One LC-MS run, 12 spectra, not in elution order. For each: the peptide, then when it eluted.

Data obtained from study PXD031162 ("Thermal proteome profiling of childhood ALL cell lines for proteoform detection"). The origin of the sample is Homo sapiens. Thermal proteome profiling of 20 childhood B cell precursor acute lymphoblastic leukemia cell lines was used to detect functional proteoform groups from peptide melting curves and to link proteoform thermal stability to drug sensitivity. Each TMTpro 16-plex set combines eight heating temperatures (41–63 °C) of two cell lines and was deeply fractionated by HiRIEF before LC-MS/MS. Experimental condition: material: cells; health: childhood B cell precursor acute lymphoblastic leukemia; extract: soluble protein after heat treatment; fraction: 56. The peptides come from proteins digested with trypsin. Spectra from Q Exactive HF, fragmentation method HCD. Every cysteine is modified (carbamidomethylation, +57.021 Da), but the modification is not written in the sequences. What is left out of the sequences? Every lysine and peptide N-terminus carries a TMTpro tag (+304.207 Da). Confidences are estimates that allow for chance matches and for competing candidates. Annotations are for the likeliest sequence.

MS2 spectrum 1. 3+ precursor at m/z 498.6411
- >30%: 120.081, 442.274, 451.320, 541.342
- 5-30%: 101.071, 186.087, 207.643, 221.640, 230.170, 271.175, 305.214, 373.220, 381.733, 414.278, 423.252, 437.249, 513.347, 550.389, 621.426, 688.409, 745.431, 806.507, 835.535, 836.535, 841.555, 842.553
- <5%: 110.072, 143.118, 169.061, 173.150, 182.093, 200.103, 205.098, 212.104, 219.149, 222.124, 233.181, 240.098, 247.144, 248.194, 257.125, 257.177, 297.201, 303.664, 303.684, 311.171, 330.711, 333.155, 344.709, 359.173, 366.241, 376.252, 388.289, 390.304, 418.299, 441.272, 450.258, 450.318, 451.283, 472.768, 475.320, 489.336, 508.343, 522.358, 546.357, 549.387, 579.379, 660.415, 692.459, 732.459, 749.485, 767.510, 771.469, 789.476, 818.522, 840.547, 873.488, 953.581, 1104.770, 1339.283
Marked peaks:
  451.320 y1
  550.389 y2
  621.426 y3
  749.485 y4
  806.507 y5
  953.581 y6
  442.274 b1
  221.640 b1²⁺
  541.342 b2
  271.175 b2²⁺
  688.409 b3
  344.709 b3²⁺
  745.431 b4
  373.220 b4²⁺
  873.488 b5
  437.249 b5²⁺
  472.768 b6²⁺
  732.459 y4-NH3
  789.476 y5-NH3
  414.278 a1
  513.347 a2
  660.415 a3
  186.087 int. GQ
  200.103 int. QA
  205.098 int. FG
  219.149 int. VF-CO
  247.144 int. VF
  257.125 int. GQA
  333.155 int. FGQ
  101.071 imm. Q
  110.072 imm. H
  120.081 imm. F
  305.214 tag ion
Peptide: HVFGQAVK
Reliability: almost certain, 99%
Eluted at 26.8 min

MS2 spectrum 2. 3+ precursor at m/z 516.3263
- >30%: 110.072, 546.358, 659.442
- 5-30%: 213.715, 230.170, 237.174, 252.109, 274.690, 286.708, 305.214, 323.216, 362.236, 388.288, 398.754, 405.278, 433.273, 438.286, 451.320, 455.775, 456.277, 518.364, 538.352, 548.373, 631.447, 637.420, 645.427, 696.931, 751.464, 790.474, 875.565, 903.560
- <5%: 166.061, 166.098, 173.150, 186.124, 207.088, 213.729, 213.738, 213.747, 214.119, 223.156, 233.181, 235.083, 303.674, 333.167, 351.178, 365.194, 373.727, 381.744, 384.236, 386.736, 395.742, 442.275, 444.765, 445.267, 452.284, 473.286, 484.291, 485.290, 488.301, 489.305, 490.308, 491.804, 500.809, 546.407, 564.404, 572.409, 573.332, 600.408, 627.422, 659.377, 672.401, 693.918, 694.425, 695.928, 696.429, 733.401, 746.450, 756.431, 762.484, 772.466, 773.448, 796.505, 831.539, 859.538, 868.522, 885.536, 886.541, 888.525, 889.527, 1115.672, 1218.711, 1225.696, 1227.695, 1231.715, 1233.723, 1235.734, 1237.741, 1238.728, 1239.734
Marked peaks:
  451.320 y1
  538.352 y2
  637.420 y3
  751.464 y4
  888.525 y5
  444.765 y5²⁺
  362.236 b1
  433.273 b2
  546.358 b3
  659.442 b4
  796.505 b5
  398.754 b5²⁺
  455.775 b6²⁺
  405.278 a2
  518.364 a3
  631.447 a4
  186.124 int. NV-CO
  214.119 int. NV
  252.109 int. HN
  351.178 int. HNV
  365.194 int. IHN
  110.072 imm. H
  305.214 tag ion
Peptide: GALIHNVSK
Reliability: almost certain, 99%
Eluted at 27.7 min

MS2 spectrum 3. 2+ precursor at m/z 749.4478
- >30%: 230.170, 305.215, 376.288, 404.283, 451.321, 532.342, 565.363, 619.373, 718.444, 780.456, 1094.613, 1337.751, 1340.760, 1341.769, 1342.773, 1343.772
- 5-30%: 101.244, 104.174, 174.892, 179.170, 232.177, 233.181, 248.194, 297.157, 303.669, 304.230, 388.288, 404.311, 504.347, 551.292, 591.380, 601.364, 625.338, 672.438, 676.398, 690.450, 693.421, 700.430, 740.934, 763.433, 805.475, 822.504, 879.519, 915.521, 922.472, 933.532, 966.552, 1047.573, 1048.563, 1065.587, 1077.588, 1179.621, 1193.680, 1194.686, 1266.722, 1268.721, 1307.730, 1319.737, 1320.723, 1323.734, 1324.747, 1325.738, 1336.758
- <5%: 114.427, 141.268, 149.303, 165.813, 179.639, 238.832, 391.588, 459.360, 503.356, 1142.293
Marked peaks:
  451.321 y1
  565.363 y2
  693.421 y3
  780.456 y4
  879.519 y5
  966.552 y6
  1094.613 y7
  404.283 b1
  532.342 b2
  619.373 b3
  718.444 b4
  805.475 b5
  933.532 b6
  1047.573 b7
  676.398 y3-NH3
  763.433 y4-NH3
  1077.588 y7-NH3
  601.364 b3-H2O
  700.430 b4-H2O
  915.521 b6-H2O
  376.288 a1
  504.347 a2
  591.380 a3
  690.450 a4
  740.934 parent-NH3²⁺
  305.215 tag ion
Peptide: VQSVSQNK
Reliability: almost certain, 99%
Eluted at 25.2 min

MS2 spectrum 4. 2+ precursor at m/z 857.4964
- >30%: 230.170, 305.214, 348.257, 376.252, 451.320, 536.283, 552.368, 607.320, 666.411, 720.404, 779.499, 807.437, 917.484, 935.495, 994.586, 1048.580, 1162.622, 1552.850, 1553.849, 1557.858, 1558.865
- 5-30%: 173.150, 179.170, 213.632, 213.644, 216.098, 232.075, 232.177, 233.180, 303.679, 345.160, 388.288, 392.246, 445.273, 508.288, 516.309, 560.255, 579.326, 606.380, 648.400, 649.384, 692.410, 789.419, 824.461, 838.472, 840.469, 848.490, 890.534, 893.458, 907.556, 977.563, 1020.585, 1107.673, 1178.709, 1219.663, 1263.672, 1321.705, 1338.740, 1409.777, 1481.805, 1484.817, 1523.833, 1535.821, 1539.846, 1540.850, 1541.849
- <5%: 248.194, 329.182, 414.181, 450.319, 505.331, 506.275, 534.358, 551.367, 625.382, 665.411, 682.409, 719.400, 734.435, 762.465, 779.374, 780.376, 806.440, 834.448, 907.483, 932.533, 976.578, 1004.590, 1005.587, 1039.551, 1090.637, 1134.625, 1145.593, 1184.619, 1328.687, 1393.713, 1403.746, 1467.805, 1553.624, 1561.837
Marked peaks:
  451.320 y1
  552.368 y2
  666.411 y3
  779.499 y4
  907.556 y5
  994.586 y6
  1107.673 y7
  1178.709 y8
  1338.740 y9
  376.252 b1
  536.283 b2
  607.320 b3
  720.404 b4
  807.437 b5
  935.495 b6
  1048.580 b7
  1162.622 b8
  1263.672 b9
  534.358 y2-H2O
  648.400 y3-H2O
  649.384 y3-NH3
  762.465 y4-NH3
  890.534 y5-NH3
  445.273 y5-H2O²⁺
  976.578 y6-H2O
  977.563 y6-NH3
  1090.637 y7-NH3
  1321.705 y9-NH3
  789.419 b5-H2O
  917.484 b6-H2O
  1145.593 b8-NH3
  348.257 a1
  508.288 a2
  579.326 a3
  692.410 a4
  1020.585 a7
  1134.625 a8
  848.490 parent-H2O²⁺
  216.098 int. SQ
  232.075 int. CA
  329.182 int. LSQ
  345.160 int. CAL
  305.214 tag ion
Peptide: ACALSQINTK
Reliability: almost certain, 99%
Eluted at 33.2 min

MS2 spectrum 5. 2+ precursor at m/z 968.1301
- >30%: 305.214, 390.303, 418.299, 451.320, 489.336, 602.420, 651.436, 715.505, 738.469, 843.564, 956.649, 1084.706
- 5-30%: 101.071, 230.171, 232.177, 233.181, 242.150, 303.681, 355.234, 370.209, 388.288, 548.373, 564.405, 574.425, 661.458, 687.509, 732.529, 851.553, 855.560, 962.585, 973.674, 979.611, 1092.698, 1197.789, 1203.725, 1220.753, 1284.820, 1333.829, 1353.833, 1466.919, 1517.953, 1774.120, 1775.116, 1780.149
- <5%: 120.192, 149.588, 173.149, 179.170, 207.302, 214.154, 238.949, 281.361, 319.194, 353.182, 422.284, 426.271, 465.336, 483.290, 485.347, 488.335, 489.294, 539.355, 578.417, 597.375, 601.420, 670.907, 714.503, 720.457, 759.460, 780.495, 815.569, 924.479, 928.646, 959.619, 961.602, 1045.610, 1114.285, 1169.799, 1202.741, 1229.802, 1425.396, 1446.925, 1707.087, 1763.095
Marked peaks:
  451.320 y1
  564.405 y2
  651.436 y3
  738.469 y4
  851.553 y5
  979.611 y6
  1092.698 y7
  1220.753 y8
  1333.829 y9
  1446.925 y10
  1517.953 y11
  418.299 b1
  489.336 b2
  602.420 b3
  715.505 b4
  843.564 b5
  956.649 b6
  1084.706 b7
  1197.789 b8
  1284.820 b9
  720.457 y4-H2O
  961.602 y6-H2O
  962.585 y6-NH3
  1202.741 y8-H2O
  1203.725 y8-NH3
  1353.833 b10-H2O
  1466.919 b11-H2O
  390.303 a1
  574.425 a3
  687.509 a4
  815.569 a5
  928.646 a6
  1169.799 a8
  959.619 parent-NH3²⁺
  214.154 int. IQ-CO
  242.150 int. IQ
  355.234 int. LIQ
  370.209 int. QLQ
  426.271 int. ALIQ
  483.290 int. IQLQ
  101.071 imm. Q
  305.214 tag ion
Peptide: LALIQLQISSIK
Reliability: almost certain, 99%
Eluted at 55.0 min

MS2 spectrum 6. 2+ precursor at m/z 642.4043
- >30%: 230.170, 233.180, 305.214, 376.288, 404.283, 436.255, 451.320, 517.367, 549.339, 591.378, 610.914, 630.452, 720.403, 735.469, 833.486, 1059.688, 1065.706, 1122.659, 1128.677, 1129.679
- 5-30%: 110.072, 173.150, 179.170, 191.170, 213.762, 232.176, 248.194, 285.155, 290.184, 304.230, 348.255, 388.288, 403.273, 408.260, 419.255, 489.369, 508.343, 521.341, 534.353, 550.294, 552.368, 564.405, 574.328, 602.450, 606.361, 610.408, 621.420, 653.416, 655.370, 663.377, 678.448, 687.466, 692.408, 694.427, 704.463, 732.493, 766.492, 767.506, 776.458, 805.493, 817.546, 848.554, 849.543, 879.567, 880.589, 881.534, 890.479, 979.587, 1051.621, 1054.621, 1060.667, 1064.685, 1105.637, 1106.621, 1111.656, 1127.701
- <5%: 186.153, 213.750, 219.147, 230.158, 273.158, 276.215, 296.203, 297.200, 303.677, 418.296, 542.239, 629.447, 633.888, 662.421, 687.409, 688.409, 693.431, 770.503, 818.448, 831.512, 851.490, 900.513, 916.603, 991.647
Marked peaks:
  451.320 y1
  508.343 y2
  621.420 y3
  678.448 y4
  735.469 y5
  848.554 y6
  436.255 b1
  549.339 b2
  606.361 b3
  663.377 b4
  833.486 b6
  408.260 a1
  521.341 a2
  805.493 a6
  633.888 parent-NH3²⁺
  285.155 int. GGLG
  305.214 tag ion
Peptide: MLGGLGK
Reliability: almost certain, 99%
Eluted at 36.8 min

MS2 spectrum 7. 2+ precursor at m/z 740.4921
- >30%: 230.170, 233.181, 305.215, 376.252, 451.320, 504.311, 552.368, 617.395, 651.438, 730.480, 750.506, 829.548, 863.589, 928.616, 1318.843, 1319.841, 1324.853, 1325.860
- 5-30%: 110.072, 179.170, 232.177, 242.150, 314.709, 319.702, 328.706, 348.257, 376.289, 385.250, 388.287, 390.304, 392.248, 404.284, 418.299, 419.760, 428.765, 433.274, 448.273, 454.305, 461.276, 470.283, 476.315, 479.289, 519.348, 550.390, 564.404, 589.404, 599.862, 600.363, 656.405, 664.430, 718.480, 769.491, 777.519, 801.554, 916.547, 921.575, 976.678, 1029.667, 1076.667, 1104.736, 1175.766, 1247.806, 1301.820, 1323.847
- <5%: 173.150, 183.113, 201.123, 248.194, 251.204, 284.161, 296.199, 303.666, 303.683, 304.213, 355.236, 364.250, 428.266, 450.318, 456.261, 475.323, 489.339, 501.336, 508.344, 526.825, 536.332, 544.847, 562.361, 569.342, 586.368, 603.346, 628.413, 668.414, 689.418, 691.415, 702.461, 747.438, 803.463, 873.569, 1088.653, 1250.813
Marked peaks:
  451.320 y1
  552.368 y2
  651.438 y3
  750.506 y4
  863.589 y5
  976.678 y6
  1104.736 y8
  376.252 b1
  433.274 b2
  504.311 b3
  617.395 b4
  730.480 b5
  829.548 b6
  928.616 b7
  1029.667 b8
  348.257 a1
  476.315 a3
  589.404 a4
  801.554 a6
  183.113 int. VT-H2O
  201.123 int. VT
  242.150 int. GAI
  355.236 int. GAIL
  305.215 tag ion
Peptide: AGAILVVTK
Reliability: almost certain, 99%
Looks chimeric with: ITHLSTLQVGSLNVK, 3+, precursor 740.12. Ions: b2 519.348, y2 550.390, b3 656.405, y3 664.430, b4 769.491, y4 777.519, y6 921.575
Eluted at 42.5 min

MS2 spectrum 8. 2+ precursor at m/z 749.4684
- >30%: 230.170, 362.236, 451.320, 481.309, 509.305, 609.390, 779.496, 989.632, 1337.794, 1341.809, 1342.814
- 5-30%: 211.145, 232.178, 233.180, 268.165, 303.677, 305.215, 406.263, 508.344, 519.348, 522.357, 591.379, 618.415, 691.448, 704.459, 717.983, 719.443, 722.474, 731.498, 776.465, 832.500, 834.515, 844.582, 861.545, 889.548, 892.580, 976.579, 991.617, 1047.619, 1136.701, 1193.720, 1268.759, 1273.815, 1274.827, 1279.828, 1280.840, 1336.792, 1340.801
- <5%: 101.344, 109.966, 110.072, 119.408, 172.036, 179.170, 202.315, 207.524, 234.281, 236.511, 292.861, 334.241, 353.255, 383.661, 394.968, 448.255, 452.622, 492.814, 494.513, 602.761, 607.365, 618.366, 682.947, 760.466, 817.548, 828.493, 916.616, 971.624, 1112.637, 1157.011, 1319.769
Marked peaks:
  451.320 y1
  522.357 y2
  609.390 y3
  722.474 y4
  779.496 y5
  892.580 y6
  989.632 y7
  1136.701 y8
  362.236 b1
  509.305 b2
  719.443 b4
  776.465 b5
  889.548 b6
  976.579 b7
  1047.619 b8
  591.379 y3-H2O
  704.459 y4-H2O
  971.624 y7-H2O
  334.241 a1
  481.309 a2
  691.448 a4
  211.145 int. PL
  268.165 int. PLG
  305.215 tag ion
Peptide: GFPLGLSAK
Reliability: almost certain, 99%
Eluted at 45.1 min

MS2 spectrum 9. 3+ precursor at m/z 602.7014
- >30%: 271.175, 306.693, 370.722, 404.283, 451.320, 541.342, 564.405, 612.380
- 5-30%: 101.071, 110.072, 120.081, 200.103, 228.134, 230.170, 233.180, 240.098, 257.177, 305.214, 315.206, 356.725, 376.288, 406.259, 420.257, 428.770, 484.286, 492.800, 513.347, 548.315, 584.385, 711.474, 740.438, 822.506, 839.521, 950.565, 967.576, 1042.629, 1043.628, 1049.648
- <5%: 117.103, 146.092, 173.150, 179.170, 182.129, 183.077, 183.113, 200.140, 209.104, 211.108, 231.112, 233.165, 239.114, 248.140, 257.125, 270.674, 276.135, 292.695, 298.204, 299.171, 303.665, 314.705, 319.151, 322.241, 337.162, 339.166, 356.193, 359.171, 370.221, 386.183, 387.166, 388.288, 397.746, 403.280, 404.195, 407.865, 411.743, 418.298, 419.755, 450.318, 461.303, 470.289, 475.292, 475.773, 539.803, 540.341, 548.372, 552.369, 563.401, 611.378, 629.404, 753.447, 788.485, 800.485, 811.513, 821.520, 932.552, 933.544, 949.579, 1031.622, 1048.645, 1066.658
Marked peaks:
  451.320 y1
  564.405 y2
  711.474 y3
  1066.658 y6
  404.283 b1
  541.342 b2
  271.175 b2²⁺
  612.380 b3
  306.693 b3²⁺
  740.438 b4
  370.722 b4²⁺
  420.257 b5²⁺
  484.286 b6²⁺
  548.315 b7²⁺
  821.520 y4-H2O
  822.506 y4-NH3
  950.565 y5-NH3
  411.743 b5-NH3²⁺
  475.773 b6-NH3²⁺
  539.803 b7-NH3²⁺
  376.288 a1
  513.347 a2
  584.385 a3
  200.103 int. AQ
  200.140 int. QV-CO
  209.104 int. HA
  228.134 int. QV
  248.140 int. QF-CO
  257.125 int. QQ
  276.135 int. QF
  299.171 int. AQV
  337.162 int. HAQ
  356.193 int. QVQ
  404.195 int. QQF
  101.071 imm. Q
  110.072 imm. H
  120.081 imm. F
  305.214 tag ion
Peptide: VHAQVQQFLK
Reliability: almost certain, 99%
Eluted at 33.3 min

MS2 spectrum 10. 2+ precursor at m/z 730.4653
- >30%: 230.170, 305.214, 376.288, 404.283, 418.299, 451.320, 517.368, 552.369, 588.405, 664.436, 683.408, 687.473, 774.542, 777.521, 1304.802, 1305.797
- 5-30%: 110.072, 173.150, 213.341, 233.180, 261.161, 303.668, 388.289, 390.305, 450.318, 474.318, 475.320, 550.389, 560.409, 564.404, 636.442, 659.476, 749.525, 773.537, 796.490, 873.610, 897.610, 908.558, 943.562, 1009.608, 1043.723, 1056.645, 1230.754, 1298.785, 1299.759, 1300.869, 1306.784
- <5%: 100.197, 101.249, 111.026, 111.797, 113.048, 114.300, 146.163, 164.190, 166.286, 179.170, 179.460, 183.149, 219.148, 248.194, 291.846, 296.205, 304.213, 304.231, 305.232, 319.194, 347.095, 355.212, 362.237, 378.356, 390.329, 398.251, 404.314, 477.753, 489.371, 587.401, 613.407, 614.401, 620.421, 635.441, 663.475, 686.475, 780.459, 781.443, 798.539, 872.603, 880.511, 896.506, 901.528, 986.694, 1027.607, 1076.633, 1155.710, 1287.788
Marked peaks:
  451.320 y1
  552.369 y2
  683.408 y3
  796.490 y4
  943.562 y5
  1056.645 y6
  404.283 b1
  517.368 b2
  664.436 b3
  777.521 b4
  908.558 b5
  1009.608 b6
  376.288 a1
  489.371 a2
  636.442 a3
  749.525 a4
  305.214 tag ion
Peptide: VLFLMTK
Reliability: almost certain, 99%
Eluted at 52.2 min

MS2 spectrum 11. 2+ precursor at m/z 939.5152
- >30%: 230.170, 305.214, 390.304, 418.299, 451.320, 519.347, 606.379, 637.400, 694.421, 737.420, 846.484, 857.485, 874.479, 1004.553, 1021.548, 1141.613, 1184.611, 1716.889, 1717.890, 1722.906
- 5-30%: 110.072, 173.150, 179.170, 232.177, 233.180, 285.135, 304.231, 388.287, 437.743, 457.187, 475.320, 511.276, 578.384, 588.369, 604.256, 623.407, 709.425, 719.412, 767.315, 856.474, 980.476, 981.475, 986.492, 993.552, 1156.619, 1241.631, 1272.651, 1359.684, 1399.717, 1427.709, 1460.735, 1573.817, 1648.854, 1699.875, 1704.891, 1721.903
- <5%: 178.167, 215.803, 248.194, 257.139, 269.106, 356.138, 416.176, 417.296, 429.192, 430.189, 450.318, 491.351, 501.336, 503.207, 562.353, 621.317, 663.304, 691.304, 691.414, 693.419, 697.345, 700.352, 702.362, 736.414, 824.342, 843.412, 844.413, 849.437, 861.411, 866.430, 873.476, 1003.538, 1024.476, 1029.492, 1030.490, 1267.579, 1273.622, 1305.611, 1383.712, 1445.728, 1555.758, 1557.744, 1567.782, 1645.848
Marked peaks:
  451.320 y1
  637.400 y2
  694.421 y3
  857.485 y4
  1004.553 y5
  1141.613 y6
  1272.651 y7
  1359.684 y8
  1460.735 y9
  418.299 b1
  519.347 b2
  606.379 b3
  737.420 b4
  874.479 b5
  437.743 b5²⁺
  1021.548 b6
  511.276 b6²⁺
  1184.611 b7
  1241.631 b8
  621.317 b8²⁺
  1427.709 b9
  501.336 b2-H2O
  588.369 b3-H2O
  719.412 b4-H2O
  856.474 b5-H2O
  1003.538 b6-H2O
  390.304 a1
  491.351 a2
  578.384 a3
  709.425 a4
  846.484 a5
  993.552 a6
  1156.619 a7
  1399.717 a9
  257.139 int. HF-CO
  269.106 int. MH
  285.135 int. HF
  356.138 int. SMH
  416.176 int. MHF
  457.187 int. TSMH
  503.207 int. SMHF
  110.072 imm. H
  305.214 tag ion
Peptide: LTSMHFYGWK
Reliability: almost certain, 99%
Eluted at 43.0 min

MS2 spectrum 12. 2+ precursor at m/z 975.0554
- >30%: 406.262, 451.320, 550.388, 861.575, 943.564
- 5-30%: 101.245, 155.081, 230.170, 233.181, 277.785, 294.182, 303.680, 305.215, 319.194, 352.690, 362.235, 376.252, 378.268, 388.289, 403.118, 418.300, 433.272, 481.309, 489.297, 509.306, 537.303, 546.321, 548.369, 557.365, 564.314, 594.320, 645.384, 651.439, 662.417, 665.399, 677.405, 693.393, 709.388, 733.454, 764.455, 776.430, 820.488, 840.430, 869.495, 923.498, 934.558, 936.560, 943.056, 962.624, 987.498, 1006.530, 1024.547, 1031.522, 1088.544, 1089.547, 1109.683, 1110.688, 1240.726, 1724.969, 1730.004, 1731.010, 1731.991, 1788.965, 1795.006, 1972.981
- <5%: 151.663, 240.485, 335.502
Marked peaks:
  451.320 y1
  550.388 y2
  651.439 y3
  861.575 y5
  962.624 y6
  1109.683 y7
  406.262 b1
  537.303 b2
  594.320 b3
  693.393 b4
  840.430 b5
  987.498 b6
  1088.544 b7
  776.430 b5-CH4SO
  923.498 b6-CH4SO
  1024.547 b7-CH4SO
  378.268 a1
  509.306 a2
  665.399 a4
  943.056 parent-CH4SO²⁺
  305.215 tag ion
  1110.688 y7 isotope
Peptide: TMGVM(ox)FTPLTVK
Reliability: almost certain, 98%
Eluted at 51.8 min